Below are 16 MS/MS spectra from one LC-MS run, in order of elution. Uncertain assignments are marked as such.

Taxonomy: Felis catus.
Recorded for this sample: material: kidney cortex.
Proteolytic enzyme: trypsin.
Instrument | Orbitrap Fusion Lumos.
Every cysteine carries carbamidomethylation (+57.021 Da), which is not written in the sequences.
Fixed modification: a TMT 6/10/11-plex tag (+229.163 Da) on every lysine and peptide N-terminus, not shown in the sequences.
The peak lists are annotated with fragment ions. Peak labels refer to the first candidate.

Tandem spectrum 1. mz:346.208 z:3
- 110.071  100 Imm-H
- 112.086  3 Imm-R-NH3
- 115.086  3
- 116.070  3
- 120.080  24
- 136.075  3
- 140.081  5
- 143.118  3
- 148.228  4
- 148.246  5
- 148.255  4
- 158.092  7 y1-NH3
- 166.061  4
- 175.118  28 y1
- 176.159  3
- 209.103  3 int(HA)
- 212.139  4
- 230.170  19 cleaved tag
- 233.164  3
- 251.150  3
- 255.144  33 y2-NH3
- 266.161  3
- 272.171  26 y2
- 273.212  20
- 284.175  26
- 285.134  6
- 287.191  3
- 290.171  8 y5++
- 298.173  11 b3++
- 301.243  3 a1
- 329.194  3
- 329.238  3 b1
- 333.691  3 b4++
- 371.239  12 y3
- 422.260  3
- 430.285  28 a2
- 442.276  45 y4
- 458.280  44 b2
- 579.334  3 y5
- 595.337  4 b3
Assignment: VEHAVPR 0.65; anything else 0.35

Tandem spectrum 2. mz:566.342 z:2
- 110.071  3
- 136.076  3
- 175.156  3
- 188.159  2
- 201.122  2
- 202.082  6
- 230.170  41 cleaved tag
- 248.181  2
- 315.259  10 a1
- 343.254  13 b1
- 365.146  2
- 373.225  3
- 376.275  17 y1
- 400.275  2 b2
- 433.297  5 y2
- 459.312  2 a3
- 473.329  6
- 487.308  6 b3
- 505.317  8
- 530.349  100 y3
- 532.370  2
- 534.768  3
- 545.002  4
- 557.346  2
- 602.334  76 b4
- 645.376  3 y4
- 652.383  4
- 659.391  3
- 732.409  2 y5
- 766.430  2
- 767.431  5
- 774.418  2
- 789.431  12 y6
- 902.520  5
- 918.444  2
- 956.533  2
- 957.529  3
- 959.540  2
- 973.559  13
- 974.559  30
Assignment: LGSDPGK 0.45; GLSDPGK 0.30; anything else 0.25
The peaks leave doubt about the order of one residue pair.

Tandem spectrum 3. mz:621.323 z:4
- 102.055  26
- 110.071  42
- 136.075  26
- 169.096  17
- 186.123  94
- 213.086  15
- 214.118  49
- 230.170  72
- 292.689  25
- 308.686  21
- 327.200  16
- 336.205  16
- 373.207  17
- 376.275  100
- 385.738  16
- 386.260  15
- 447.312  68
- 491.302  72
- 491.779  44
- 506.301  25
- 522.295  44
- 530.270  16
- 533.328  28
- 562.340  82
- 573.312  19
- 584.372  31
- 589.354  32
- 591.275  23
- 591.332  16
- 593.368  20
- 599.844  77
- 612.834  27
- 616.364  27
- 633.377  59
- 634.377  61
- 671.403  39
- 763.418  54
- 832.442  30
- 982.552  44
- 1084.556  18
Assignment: unknown

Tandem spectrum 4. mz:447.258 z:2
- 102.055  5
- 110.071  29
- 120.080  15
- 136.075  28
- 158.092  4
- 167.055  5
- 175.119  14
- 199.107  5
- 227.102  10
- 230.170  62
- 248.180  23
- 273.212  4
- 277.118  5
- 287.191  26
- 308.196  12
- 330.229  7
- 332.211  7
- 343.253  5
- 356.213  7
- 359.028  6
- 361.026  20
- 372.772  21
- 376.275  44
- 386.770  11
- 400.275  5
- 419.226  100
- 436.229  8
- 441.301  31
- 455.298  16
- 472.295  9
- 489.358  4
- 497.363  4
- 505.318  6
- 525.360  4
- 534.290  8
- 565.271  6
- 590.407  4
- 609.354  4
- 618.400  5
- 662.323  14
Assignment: unknown

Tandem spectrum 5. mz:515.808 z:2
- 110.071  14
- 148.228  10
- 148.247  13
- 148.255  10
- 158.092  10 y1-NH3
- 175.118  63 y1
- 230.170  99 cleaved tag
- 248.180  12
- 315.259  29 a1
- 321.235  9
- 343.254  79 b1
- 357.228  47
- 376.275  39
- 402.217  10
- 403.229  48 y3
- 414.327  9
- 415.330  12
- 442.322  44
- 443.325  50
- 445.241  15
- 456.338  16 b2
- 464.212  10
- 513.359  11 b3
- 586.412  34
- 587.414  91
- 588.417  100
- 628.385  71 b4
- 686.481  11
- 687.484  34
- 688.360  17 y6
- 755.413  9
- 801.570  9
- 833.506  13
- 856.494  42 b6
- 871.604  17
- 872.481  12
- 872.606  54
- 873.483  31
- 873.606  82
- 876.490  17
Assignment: LLGDLDR 0.40; anything else 0.60

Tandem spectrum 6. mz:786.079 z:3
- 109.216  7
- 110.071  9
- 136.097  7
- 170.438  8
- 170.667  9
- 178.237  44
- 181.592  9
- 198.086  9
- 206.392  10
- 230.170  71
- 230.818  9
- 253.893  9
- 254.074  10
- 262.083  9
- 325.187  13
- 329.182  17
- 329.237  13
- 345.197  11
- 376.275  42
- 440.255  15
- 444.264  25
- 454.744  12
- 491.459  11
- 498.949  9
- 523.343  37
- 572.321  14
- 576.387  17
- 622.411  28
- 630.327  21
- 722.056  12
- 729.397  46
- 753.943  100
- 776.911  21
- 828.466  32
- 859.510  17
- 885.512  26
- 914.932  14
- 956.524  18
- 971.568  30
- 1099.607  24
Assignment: not identified

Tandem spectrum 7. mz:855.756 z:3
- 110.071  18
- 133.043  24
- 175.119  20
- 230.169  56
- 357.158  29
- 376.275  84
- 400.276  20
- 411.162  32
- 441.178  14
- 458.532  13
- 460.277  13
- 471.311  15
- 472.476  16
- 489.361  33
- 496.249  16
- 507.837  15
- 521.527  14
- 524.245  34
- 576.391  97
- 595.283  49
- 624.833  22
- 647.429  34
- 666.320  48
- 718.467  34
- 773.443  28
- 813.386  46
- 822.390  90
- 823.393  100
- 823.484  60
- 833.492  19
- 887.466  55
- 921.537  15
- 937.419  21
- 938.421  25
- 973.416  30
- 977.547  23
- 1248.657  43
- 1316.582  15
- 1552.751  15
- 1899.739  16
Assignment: no reliable match

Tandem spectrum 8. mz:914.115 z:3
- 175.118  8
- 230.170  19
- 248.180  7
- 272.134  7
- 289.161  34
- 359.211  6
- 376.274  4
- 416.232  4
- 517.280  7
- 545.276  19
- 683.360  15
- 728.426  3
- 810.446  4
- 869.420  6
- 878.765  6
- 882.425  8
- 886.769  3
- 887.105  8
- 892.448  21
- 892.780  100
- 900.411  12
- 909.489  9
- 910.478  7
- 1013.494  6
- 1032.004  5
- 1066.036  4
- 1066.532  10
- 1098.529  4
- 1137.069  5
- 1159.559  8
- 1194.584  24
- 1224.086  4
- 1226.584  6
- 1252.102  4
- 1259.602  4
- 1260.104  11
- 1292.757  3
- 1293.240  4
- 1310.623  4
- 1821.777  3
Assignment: no reliable match

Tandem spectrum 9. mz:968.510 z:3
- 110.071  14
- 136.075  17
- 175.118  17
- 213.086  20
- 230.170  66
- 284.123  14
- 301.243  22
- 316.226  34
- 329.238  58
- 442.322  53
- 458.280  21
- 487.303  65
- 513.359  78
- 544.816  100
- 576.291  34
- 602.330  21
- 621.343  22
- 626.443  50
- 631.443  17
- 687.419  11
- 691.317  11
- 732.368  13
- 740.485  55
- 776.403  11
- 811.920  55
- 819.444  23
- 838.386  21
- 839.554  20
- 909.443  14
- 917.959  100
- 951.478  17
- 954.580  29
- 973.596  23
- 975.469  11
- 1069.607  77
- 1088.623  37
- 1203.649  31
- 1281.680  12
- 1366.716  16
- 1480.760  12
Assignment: unknown

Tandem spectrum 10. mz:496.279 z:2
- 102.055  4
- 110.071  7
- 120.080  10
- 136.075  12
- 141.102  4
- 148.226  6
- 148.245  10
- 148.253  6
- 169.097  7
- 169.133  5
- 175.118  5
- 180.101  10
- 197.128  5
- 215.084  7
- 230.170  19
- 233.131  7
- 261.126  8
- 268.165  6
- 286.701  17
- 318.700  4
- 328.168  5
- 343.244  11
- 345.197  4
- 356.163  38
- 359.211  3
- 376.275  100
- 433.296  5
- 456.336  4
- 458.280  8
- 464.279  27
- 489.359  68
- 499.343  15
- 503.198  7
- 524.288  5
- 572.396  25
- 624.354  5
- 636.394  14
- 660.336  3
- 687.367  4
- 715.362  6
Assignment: no peptide assigned

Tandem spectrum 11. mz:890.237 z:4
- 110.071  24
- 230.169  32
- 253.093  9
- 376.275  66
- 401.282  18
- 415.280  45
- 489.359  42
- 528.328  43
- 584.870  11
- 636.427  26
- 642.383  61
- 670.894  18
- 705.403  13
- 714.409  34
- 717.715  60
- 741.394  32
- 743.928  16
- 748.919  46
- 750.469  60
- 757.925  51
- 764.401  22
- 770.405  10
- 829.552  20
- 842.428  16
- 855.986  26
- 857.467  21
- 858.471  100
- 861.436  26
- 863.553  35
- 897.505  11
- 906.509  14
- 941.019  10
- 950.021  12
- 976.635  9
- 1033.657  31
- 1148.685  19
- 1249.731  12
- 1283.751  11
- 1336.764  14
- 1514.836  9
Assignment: unassigned

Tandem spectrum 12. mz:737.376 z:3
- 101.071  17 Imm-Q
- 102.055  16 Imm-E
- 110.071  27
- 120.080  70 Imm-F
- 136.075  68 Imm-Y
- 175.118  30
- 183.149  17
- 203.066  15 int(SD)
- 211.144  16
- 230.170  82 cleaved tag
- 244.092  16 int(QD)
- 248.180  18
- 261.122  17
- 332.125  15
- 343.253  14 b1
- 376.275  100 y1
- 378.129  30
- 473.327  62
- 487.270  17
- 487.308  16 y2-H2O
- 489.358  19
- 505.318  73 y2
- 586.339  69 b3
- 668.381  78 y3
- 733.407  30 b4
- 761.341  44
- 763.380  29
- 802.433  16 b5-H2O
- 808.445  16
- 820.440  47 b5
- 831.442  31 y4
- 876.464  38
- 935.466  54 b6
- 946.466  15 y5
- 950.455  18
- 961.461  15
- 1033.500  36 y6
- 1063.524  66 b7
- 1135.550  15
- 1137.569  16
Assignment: LQDFSDQLSDYYEK as its M+1 isotope 0.90
Bond coverage: 12 of 13

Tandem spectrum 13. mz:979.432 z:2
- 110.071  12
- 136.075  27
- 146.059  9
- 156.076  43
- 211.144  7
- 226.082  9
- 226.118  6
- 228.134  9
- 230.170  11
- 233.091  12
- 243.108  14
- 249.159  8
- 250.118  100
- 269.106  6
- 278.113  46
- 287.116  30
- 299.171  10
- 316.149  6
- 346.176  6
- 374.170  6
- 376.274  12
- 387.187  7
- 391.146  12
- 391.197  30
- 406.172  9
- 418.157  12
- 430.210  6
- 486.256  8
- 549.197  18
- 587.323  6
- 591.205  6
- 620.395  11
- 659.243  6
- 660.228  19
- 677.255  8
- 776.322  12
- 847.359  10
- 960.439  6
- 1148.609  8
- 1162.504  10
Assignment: no peptide assigned

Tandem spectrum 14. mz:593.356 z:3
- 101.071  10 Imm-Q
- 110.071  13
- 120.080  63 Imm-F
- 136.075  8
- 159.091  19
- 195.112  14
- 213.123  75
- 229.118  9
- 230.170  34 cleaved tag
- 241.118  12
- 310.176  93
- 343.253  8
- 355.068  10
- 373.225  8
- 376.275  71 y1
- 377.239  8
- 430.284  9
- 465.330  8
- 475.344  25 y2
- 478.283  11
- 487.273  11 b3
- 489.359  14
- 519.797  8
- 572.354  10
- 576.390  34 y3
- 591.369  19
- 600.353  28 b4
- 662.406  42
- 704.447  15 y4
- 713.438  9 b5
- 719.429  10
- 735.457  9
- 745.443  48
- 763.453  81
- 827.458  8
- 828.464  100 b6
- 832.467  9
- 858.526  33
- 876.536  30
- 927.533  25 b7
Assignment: AEGILDVFQTVK 0.95
Bond coverage: 9 of 11
Likely co-fragmented peptide: FTIATLPPP, 2+, precursor 593.36. Ions: y2 213.123, y3 310.176, b2 478.283, b3 591.369, b4 662.406, b5 763.453, b6 876.536

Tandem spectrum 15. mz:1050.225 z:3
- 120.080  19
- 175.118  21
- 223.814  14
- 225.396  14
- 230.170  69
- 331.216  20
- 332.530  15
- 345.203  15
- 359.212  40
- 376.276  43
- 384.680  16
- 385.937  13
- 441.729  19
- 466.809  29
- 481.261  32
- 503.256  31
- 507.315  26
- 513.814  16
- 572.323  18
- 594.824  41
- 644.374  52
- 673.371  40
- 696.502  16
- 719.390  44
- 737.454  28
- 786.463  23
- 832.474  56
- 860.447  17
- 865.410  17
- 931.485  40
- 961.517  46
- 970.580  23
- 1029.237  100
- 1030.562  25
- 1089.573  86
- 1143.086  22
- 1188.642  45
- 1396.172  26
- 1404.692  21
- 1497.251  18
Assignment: unknown

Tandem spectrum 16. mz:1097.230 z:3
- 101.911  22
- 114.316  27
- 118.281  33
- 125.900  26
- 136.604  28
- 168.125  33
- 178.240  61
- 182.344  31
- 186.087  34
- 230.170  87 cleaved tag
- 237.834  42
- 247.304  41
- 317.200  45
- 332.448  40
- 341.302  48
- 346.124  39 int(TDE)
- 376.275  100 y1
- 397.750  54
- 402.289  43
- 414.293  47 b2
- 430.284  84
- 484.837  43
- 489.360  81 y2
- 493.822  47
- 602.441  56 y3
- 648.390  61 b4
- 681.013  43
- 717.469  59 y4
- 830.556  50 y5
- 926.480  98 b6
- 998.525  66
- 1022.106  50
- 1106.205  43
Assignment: ALYAYDAQDTDELSFNANDIIDIIK 0.90
Bond coverage: 8 of 24